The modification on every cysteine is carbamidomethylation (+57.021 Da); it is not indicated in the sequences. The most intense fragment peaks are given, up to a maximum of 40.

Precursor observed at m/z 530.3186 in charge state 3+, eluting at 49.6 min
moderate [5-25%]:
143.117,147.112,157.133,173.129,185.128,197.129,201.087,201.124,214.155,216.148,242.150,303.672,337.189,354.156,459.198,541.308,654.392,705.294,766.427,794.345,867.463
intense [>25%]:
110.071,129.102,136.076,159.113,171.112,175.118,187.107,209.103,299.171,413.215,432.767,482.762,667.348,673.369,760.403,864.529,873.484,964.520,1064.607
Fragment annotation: 864.529 y7, 171.112 b2, 1064.607 y9, 432.767 y7^2+, 110.071 imm. H, 129.102 y1-H2O, 299.171 int(GLQ), 413.215 y3, 147.112 y1, 541.308 y4, 654.392 y5, 143.117 a2
Shortlist:
- IGLQIAEPIIKHEK: very strong, 99%
PTMs: none; Theoretical neutral mass: 1587.9348 Da; Precursor error: -0.5 ppm; Share of listed intensity explained: 31%; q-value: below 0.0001; From protein: ABC transporter ATP-binding protein (IGS65_006535, A0AAX1K1R1); Order not shown by the fragments: I1-G2, L3-I5, A6-E7, P8-I9, H12-E13
Probable co-eluting peptide: HAYSYTAIMNPTVNSYKR (4+, m/z 529.76): 175.118 y1, 209.103 b2, 459.198 b4, 667.348 y5, 794.345 b7, 867.463 y7, 964.520 y8

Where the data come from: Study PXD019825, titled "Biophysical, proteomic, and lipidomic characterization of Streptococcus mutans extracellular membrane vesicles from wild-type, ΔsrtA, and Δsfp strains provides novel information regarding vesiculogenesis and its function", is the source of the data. The sample was obtained from Streptococcus mutans serotype C. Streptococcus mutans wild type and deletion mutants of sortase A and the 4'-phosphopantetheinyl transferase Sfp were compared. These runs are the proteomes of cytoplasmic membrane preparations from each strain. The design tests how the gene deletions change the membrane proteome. Sample conditions: material: cytoplasmic membrane; medium: Terleckyj defined medium; genotype: wild type. Peptides were produced with trypsin as the protease. MS/MS acquired on Q Exactive HF.